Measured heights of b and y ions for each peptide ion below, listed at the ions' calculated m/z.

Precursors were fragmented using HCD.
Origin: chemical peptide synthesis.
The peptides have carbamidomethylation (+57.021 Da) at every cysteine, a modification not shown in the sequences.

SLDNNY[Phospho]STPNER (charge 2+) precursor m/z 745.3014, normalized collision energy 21
175.119 <80> = y1
201.123 <100> = b2
304.162 <40> = y2
316.150 <100> = b3
418.204 <20> = y3
430.193 <80> = b4
515.257 <999> = y4
530.708 <20> = y8²⁺
544.236 <90> = b5
587.730 <190> = y9²⁺
616.305 <260> = y5
645.243 <879> = y10²⁺
701.785 <50> = y11²⁺
703.337 <440> = y6
787.266 <210> = b6
874.298 <80> = b7
946.367 <190> = y7
975.346 <220> = b8
1060.410 <140> = y8
1174.453 <100> = y9
1289.479 <100> = y10
1315.484 <40> = b11

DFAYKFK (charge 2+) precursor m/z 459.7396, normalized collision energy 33
147.113 <411> = y1
263.103 <529> = b2
293.173 <29> = y4²⁺
294.181 <588> = y2
328.692 <59> = y5²⁺
334.140 <147> = b3
402.226 <118> = y6²⁺
422.276 <323> = y3
585.340 <529> = y4
656.377 <999> = y5

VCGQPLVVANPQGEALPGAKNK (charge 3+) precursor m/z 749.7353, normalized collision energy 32
147.113 <40> = y1
260.106 <579> = b2
261.156 <110> = y2
307.685 <30> = y6²⁺
317.128 <160> = b3
364.227 <20> = y7²⁺
389.251 <50> = y3
445.186 <170> = b4
460.288 <20> = y4
492.777 <20> = y10²⁺
517.309 <40> = y5
542.239 <20> = b5
605.333 <250> = y12²⁺
614.362 <999> = y6
655.323 <130> = b6
662.354 <20> = y13²⁺
697.873 <30> = y14²⁺
727.446 <120> = y7
747.407 <60> = y15²⁺
754.392 <190> = b7
796.941 <40> = y16²⁺
798.483 <100> = y8
853.460 <50> = b8
902.010 <270> = y18²⁺
927.526 <50> = y9
984.547 <290> = y10
994.550 <40> = y20²⁺
1038.540 <30> = b10
1074.565 <20> = y21²⁺
1112.606 <50> = y11
1209.659 <490> = y12
1323.702 <150> = y13
1394.739 <150> = y14
1493.807 <90> = y15
1592.875 <20> = y16

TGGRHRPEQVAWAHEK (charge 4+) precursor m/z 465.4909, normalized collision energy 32
147.113 <50> = y1
159.076 <20> = b2
207.111 <40> = y3²⁺
242.629 <20> = y4²⁺
276.155 <70> = y2
333.183 <10> = b6²⁺
335.669 <40> = y5²⁺
340.509 <240> = b9³⁺
371.188 <20> = y6²⁺
372.199 <20> = b4
373.532 <10> = b10³⁺
413.214 <250> = y3
446.231 <220> = b8²⁺
459.237 <30> = b12³⁺
484.251 <300> = y4
510.260 <999> = b9²⁺
559.794 <509> = b10²⁺
571.617 <20> = b15³⁺
586.636 <30> = y15³⁺
595.313 <519> = b11²⁺
597.799 <20> = y10²⁺
665.359 <20> = b6
670.331 <380> = y5
688.353 <100> = b12²⁺
723.871 <90> = b13²⁺
741.368 <110> = y6

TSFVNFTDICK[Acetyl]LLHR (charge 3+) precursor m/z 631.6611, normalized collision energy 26
175.119 <50> = y1
189.087 <170> = b2
312.178 <80> = y2
336.155 <90> = b3
425.262 <60> = y3
434.745 <20> = y6²⁺
435.224 <30> = b4
491.287 <40> = y7²⁺
538.346 <40> = y4
548.800 <30> = y8²⁺
599.324 <210> = y9²⁺
672.858 <250> = y10²⁺
708.452 <30> = y5
729.880 <999> = y11²⁺
779.414 <679> = y12²⁺
852.948 <679> = y13²⁺
868.482 <90> = y6
896.464 <140> = y14²⁺
981.566 <50> = y7
1096.593 <60> = y8
1197.641 <70> = y9
1344.709 <20> = y10
1458.752 <10> = y11